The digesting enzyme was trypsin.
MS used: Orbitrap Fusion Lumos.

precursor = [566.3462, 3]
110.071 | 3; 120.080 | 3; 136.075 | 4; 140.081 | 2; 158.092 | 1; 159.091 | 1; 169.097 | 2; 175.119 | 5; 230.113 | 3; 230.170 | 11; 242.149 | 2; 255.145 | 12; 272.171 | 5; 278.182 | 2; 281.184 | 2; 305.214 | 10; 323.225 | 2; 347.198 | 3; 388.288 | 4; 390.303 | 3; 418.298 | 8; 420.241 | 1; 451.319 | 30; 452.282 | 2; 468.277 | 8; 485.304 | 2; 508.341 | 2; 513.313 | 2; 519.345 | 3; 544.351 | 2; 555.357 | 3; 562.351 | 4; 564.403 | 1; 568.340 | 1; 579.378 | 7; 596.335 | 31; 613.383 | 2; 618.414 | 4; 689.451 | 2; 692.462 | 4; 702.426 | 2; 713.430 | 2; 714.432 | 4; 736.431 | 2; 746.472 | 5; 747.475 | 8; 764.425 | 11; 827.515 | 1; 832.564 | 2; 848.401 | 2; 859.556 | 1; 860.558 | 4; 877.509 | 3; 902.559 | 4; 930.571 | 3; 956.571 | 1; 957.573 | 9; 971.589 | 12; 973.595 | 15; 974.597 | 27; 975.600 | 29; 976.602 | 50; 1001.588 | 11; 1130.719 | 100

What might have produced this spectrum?
1. (tmtpro)-YQPALQLQK(tmtpro) | very high

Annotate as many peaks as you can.
Y immonium = 136.075, intact tag = 305.214, y1 = 451.319, b1 = 468.277, y2-NH3 = 562.351, a2 = 568.340, y2 = 579.378, b2 = 596.335, y3 = 692.462, a4 = 736.431, b4 = 764.425, b5 = 877.509
Further peaks fit a co-eluting peptide: (tmtpro)-LTVAGLPR/2 at m/z 565.86, with y1 = 175.119, y2 = 272.171, y5 = 513.313, b2 = 519.345, b3 = 618.414, b4 = 689.451, y7 = 713.430, b5 = 746.472, b6 = 859.556